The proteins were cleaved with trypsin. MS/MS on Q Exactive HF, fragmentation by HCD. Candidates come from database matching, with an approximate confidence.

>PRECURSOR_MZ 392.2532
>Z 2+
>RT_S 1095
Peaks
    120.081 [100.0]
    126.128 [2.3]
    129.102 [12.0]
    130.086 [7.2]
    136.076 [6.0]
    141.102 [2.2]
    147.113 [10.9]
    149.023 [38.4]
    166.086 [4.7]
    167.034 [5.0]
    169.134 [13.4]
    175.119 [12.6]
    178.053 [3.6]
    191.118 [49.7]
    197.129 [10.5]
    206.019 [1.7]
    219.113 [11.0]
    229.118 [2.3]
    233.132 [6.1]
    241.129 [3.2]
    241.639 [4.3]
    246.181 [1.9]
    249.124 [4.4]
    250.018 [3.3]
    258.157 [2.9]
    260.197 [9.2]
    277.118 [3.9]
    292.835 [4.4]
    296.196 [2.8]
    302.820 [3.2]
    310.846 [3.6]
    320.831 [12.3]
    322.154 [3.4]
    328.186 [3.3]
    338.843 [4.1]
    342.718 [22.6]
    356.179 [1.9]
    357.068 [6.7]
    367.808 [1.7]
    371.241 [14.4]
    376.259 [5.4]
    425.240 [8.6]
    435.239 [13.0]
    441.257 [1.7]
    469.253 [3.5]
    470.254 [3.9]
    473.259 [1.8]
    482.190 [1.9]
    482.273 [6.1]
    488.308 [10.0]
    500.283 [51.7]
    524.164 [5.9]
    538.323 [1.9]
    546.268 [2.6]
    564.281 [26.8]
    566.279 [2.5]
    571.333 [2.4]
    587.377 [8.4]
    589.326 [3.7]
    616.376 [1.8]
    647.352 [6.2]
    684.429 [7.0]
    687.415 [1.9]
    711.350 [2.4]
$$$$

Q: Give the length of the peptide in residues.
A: Its length is 7 residues.

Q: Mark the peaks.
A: 342.718 y6^2 | 169.134 a2 | 129.102 y1-H2O | 147.113 y1 | 197.129 b2 | 488.308 y4 | 260.197 y2 | 587.377 y5 | 130.086 y1-NH3 | 684.429 y6 | 296.196 b3

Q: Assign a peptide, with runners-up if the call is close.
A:
#1 VPVVEIK	98%

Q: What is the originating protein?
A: Intermembrane lipid transfer protein VPS13C (VPS13C, Q709C8), residues 1339 to 1345.

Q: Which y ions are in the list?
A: y1, y2, y4, y5 and y6.

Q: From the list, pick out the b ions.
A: b2 and b3.